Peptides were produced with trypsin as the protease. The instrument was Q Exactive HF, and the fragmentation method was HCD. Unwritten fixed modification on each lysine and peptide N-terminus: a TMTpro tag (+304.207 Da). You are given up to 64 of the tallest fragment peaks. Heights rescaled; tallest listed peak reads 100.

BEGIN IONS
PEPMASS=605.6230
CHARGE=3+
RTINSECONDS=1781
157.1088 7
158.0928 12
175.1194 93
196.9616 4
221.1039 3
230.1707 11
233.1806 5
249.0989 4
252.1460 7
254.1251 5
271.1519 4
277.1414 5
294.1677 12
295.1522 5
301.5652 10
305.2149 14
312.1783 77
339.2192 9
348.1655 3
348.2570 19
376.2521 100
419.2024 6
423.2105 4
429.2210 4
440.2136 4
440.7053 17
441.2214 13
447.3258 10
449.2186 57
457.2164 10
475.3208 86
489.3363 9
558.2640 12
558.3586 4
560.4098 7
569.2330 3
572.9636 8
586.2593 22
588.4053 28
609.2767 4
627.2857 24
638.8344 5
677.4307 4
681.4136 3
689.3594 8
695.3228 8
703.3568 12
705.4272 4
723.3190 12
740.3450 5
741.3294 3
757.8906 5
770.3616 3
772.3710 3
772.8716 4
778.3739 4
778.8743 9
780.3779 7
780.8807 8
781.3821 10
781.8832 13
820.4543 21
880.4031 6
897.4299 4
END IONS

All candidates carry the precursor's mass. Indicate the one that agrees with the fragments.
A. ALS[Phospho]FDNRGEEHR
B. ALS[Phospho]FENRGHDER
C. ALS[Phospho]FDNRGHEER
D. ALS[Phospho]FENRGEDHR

Answer A: ALS[Phospho]FDNRGEEHR. The matched b and y ions number 8 for A, 3 for B, 6 for C and 4 for D.

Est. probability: 0.99
Peak annotations: y1-H2O = 157.1088, y1-NH3 = 158.0928, y1 = 175.1194, int(NR) = 271.1519, y2-H2O = 294.1677, y2-NH3 = 295.1522, whole tag = 305.2149, y2 = 312.1783, a1 = 348.2570, b1 = 376.2521, y3-H2O = 423.2105, y7-H2O²⁺ = 440.2136, y7-NH3²⁺ = 440.7053, y3 = 441.2214, y7²⁺ = 449.2186, int(NRGE) = 457.2164, b2 = 489.3363, b3-H3PO4 = 558.3586, precursor-H3PO4³⁺ = 572.9636, y5-H2O = 609.2767, y5 = 627.2857, b9-H3PO4²⁺ = 638.8344, b10-H3PO4²⁺ = 703.3568, b4-H3PO4 = 705.4272, b5-H3PO4 = 820.4543, y7-NH3 = 880.4031, y7 = 897.4299